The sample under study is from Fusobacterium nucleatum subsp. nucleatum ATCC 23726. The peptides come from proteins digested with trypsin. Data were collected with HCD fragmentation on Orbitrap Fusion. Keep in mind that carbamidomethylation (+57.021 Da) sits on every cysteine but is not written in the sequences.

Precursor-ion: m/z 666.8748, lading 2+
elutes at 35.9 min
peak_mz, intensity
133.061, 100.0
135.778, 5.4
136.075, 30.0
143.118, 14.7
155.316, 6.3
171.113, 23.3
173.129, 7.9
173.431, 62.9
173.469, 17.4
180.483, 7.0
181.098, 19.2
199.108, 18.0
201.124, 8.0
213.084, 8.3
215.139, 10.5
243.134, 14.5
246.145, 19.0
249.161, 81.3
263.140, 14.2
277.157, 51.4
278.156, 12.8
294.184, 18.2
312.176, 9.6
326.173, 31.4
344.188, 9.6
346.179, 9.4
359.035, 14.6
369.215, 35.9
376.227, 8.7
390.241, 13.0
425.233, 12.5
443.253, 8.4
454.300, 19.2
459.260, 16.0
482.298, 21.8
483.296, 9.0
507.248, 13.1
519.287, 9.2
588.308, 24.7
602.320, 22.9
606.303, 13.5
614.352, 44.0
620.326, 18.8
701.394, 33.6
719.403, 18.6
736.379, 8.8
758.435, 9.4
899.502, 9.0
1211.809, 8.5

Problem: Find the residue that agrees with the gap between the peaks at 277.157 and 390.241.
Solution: A gap of 113.084 fits leucine or isoleucine (L/I), residue mass 113.084.

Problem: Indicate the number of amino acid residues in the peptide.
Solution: Length: 12 residues.

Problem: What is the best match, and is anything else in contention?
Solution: YIIETVPTLGIN
Est. probability: 0.99
Other candidates: n/a

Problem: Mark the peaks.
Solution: 133.06 (y1) | 136.08 (imm. Y) | 143.12 (internal LG-CO) | 171.11 (internal LG) | 173.13 (internal TV-CO) | 181.10 (internal PT-H2O) | 199.11 (internal PT) | 201.12 (internal TV) | 215.14 (internal TL) | 243.13 (internal IE) | 246.15 (y2) | 249.16 (a2) | 277.16 (b2) | 369.22 (internal PTLG) | 390.24 (b3) | 443.25 (internal IETV) | 482.30 (internal PTLGI) | 519.29 (b4) | 602.32 (b5-H2O) | 614.35 (y6) | 620.33 (b5) | 701.39 (b6-H2O) | 719.40 (b6) | 899.50 (b8-H2O)

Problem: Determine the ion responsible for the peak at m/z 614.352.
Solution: The identity of the m/z 614.352 peak is y6: the last 6 residues (PTLGIN), charge 1+.

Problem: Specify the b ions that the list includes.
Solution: b2, b3, b4, b5 and b6.

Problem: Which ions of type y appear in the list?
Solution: y1, y2 and y6.

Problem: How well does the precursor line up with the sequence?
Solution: +1.0 ppm, based on a calculated m/z of 666.8741.